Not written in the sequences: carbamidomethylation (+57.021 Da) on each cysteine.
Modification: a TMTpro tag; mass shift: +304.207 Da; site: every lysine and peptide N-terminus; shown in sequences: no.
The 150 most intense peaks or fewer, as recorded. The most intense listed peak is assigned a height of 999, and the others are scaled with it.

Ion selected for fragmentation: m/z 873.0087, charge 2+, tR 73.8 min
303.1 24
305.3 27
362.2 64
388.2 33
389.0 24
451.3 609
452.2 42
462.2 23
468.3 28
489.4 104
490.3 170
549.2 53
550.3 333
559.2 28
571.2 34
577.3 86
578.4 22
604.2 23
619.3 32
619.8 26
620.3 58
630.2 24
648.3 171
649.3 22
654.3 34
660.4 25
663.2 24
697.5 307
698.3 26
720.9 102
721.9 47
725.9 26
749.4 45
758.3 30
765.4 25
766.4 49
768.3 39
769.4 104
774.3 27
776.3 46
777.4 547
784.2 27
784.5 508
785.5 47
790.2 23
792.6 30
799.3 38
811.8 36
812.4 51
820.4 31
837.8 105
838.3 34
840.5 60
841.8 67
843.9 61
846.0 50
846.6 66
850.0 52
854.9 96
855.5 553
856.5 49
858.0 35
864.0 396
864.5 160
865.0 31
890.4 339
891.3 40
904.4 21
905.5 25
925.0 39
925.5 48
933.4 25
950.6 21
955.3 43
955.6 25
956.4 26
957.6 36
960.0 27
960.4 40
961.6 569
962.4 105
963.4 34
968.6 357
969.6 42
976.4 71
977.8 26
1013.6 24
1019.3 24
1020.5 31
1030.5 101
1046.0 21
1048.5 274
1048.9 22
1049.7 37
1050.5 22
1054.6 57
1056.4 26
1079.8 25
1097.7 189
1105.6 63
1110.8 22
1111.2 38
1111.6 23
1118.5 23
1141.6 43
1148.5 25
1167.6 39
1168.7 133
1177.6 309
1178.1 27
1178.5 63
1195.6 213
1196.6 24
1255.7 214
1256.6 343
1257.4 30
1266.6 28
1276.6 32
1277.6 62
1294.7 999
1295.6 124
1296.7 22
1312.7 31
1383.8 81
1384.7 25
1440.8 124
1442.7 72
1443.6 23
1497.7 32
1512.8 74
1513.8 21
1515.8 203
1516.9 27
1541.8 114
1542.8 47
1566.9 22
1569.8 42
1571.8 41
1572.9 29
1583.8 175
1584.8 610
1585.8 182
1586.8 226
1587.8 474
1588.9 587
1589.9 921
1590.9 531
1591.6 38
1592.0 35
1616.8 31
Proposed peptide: GQSAELASFVK
Confidence: near certain, 99%
Modifications: only the fixed ones
Chemical formula: C66[13C]14H131N15[15N]4O23
Calculated mass: 1744.0016 Da
Error: +0.7 ppm
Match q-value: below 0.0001
Protein's organism: Streptomyces formicae
Measured neutral mass: 1744.003 Da
Order taken from the database: none
Matched peaks: b1 362.2, y1 451.3, y1+i 452.2, a2 462.2, b2 490.3, y2 550.3, b3 577.3, b3+i 578.4, a4 620.3, b4-H2O 630.2, b4 648.3, b4+i 649.3, y3 697.5, y4-H2O 766.4, b5 777.4, y4 784.5, y4+i 785.5, y5 855.5, y5+i 856.5, precursor-H2O^2 864.0, b6 890.4, b6+i 891.3, y6-H2O 950.6, b7 961.6, b7+i 962.4, y6 968.6, y6+i 969.6, b8-H2O 1030.5, b8 1048.5, y7 1097.7, y8 1168.7, b9-H2O 1177.6, b9 1195.6, b9+i 1196.6, y9 1255.7, b10-H2O 1276.6, b10 1294.7, b10+i 1295.6, y10 1383.8, y10+i 1384.7

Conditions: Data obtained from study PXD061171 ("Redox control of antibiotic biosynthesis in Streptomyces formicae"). Organism(s): Streptomyces formicae. The sample: material: whole-cell biomass; medium: SFM agar; time: 5 days growth. Proteins were proteolysed with trypsin. For these measurements the instrument was Orbitrap Eclipse and fragmentation was done by CID. Fragment tolerance: 0.5 m/z.